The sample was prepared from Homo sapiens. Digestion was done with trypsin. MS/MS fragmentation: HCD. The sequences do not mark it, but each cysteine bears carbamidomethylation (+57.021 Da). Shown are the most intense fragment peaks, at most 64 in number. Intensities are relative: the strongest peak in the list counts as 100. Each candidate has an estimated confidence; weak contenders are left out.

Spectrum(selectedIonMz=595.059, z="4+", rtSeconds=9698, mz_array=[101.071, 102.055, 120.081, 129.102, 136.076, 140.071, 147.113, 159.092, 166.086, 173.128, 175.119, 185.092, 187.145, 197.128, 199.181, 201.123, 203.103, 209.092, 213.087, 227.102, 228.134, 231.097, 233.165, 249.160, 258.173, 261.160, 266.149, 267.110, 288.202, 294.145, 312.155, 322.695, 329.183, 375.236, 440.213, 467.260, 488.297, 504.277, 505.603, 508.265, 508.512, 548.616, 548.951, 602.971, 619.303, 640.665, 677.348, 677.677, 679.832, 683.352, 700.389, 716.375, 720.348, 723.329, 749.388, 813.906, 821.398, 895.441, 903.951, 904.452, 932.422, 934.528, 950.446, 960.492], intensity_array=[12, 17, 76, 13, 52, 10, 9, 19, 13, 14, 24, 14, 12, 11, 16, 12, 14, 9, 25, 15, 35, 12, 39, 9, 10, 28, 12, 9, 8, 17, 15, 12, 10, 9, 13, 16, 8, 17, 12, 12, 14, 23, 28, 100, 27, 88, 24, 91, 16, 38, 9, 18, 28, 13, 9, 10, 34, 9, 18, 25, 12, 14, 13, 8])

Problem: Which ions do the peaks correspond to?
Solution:
- y1, 175.12
- y4^2, 258.17
- y5^2, 322.70
- y11^2, 700.39
- y11^3, 467.26
- y12^3, 505.60
- y13^3, 548.62
- y14^2, 903.95
- y14^3, 602.97
- y15^2, 960.49
- y15^3, 640.67
- y16^3, 683.35
- y17^3, 716.38
- b2, 231.10
- y12-NH3^2, 749.39
- y13-NH3^2, 813.91
- y14-NH3^2, 895.44
- b2-H2O, 213.09
- b3-H2O, 312.16
- b4-H2O, 440.21
- a1, 102.06
- a2, 203.10
- TV-CO internal, 173.13
- TV internal, 201.12
- VQ internal, 228.13
- TVQ internal, 329.18
- Q immonium, 101.07
- Y immonium, 136.08
- y13^3 13C, 548.95
- y14^2 13C, 904.45

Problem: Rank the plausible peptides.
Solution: ETVQLYEDEVRELEEALRR 99%